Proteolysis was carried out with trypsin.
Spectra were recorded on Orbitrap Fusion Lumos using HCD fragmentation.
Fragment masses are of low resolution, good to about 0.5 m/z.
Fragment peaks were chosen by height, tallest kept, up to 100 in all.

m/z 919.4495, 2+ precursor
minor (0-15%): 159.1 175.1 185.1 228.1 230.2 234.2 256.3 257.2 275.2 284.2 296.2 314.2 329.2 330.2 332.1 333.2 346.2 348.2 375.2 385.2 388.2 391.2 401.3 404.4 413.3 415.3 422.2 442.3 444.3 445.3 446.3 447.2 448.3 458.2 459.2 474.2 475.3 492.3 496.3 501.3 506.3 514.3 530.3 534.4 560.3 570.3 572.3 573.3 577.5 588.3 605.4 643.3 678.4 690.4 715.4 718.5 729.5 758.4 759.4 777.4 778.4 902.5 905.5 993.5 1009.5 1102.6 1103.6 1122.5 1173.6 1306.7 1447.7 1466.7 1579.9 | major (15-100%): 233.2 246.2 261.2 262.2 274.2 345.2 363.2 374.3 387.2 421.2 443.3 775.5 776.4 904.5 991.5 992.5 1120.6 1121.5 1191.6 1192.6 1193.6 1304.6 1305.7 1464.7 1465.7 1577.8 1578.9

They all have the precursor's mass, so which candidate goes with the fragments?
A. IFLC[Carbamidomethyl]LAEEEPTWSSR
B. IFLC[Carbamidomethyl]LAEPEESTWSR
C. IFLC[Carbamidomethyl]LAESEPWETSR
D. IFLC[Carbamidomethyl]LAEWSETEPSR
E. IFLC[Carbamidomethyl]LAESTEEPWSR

C (IFLC[Carbamidomethyl]LAESEPWETSR). The number of matched b and y ions is 14 for A, 16 for B, 19 for C, 14 for D and 16 for E.

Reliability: 0.99
Matched peaks: imm. W at 159.1, y1 at 175.1, a2 at 233.2, b2 at 261.2, y2 at 262.2, y3-H2O at 345.2, y3 at 363.2, b3 at 374.3, b3 isotope at 375.2, y4-H2O at 474.2, y4 at 492.3, y8^2+ at 496.3, a4 at 506.3, b4 at 534.4, y5 at 678.4, a6 at 690.4, b6 at 718.5, y6-NH3 at 758.4, y6-NH3 isotope at 759.4, y6 at 775.5, y6 isotope at 776.4, y7 at 904.5, y7 isotope at 905.5, y8 at 991.5, y8 isotope at 992.5, y9-H2O at 1102.6, y9 at 1120.6, y9 isotope at 1121.5, y10-H2O at 1173.6, y10 at 1191.6, y10 isotope at 1192.6, y11 at 1304.6, y11 isotope at 1305.7, y12 at 1464.7, y12 isotope at 1465.7, y13 at 1577.8, y13 isotope at 1578.9